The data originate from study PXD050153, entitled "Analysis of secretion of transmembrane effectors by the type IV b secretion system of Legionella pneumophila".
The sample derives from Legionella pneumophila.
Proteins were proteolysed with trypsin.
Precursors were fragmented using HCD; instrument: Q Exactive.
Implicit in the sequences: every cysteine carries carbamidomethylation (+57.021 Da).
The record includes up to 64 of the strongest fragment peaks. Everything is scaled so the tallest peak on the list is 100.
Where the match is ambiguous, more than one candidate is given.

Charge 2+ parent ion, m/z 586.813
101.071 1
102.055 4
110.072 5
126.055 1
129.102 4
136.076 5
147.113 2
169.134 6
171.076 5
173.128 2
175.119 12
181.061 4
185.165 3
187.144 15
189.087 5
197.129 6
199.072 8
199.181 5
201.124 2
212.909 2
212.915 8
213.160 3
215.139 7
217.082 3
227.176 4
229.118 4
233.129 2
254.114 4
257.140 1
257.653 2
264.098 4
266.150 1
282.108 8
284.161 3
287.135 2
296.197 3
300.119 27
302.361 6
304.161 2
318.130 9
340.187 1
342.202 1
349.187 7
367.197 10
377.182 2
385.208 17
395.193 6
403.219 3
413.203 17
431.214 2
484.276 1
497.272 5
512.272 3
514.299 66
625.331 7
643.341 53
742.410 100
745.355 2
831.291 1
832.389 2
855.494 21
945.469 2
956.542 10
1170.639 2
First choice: ESTIVEPIER
Reliability: firm, 99%
Alternative assignments: none found
Modifications: none | Calculated mass: 1171.6085 Da | Backbone bonds with an ion: 7 of 9 | Species: Legionella pneumophila | Neutral mass: 1171.611 Da | Order taken from the database: E1-S2, P7-I8
Explained peaks: a1 at 102.055, y1 at 175.119, internal-IV-CO at 185.165, internal-TI-CO at 187.144, a2 at 189.087, internal-TI-H2O at 197.129, b2-H2O at 199.072, internal-VE-CO at 201.124, internal-IV at 213.160, internal-TI at 215.139, b2 at 217.082, internal-VE at 229.118, y2-NH3 at 287.135, b3-H2O at 300.119, y2 at 304.161, b3 at 318.130, internal-EPI at 340.187, internal-IVE at 342.202, a4 at 403.219, b4-H2O at 413.203, b4 at 431.214, y4-NH3 at 497.272, b5-H2O at 512.272, y4 at 514.299, y5-H2O at 625.331, y5 at 643.341, y6 at 742.410, y7 at 855.494, y8 at 956.542